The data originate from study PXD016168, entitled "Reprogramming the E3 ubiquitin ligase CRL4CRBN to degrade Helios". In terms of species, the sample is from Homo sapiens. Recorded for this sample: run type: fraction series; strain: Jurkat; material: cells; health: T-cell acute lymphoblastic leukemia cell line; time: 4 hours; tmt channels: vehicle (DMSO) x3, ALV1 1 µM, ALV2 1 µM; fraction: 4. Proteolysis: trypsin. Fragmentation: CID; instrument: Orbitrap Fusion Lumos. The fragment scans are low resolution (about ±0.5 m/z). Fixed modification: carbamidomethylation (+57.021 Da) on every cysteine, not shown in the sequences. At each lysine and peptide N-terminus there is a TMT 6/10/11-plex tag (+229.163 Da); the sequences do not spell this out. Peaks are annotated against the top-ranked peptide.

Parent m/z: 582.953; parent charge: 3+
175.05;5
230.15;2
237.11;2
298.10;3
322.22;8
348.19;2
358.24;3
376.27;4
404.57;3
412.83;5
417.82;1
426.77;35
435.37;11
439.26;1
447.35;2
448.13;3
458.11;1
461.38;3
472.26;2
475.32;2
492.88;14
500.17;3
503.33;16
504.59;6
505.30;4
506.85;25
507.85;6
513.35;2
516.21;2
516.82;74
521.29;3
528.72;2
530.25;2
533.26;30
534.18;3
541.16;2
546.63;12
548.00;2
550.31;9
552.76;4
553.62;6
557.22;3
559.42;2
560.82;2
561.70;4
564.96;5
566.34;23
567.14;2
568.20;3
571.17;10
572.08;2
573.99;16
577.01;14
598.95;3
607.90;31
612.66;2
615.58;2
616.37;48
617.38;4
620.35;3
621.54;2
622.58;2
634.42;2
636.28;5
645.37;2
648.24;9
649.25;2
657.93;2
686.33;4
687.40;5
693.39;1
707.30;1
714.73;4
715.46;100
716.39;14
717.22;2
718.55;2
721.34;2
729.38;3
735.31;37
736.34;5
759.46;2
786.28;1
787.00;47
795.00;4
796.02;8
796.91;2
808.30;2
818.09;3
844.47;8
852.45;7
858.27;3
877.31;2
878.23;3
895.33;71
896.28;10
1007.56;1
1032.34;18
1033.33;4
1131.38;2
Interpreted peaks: 175.05 y1 +R | 533.26 y4 +GWD | 648.24 y5 +D | 735.31 y6 +S | 895.33 y7 +C | 448.13 y7^2 | 1032.34 y8 +H | 516.82 y8^2 | 566.34 y9^2 +V | 503.33 b3 +SSV | 616.37 b4 +L | 715.46 b5 +V | 852.45 b6 +H | 426.77 b6^2 | 506.85 b7^2 +C | 550.31 b8^2 +S | 607.90 b9^2 +D | 636.28 b10^2 +G | 729.38 b11^2 +W | 787.00 b12^2 +D | 877.31 y7-H2O | 376.27 a2 | 577.01 p-H2O^3 | 534.18 y4 13C | 617.38 b4 13C | 649.25 y5 13C | 716.39 b5 13C | 736.34 y6 13C | 896.28 y7 13C | 1033.33 y8 13C
First choice: SSVLVHCSDGWDR
Probability: 0.98
Not ruled out: nothing close
Monoisotopic mass: 1745.8358 Da | Protein match: Myotubularin (MTM1, Q13496) | Taxon: Homo sapiens | Neutral mass: 1745.837 Da